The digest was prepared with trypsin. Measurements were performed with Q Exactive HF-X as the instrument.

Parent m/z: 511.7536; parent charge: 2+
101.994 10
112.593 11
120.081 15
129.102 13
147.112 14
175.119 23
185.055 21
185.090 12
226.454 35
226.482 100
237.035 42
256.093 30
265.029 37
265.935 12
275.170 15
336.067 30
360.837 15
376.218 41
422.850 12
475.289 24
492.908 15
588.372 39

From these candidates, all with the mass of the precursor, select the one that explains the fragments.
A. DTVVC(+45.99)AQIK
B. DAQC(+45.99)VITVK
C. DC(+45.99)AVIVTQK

Result: C, DC(+45.99)AVIVTQK.

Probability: 99%
Peaks accounted for: 129.10 -> y1-H2O+ | 147.11 -> y1+ | 237.04 -> a2+ | 265.03 -> b2+ | 275.17 -> y2+ | 336.07 -> b3+ | 376.22 -> y3+ | 475.29 -> y4+ | 588.37 -> y5+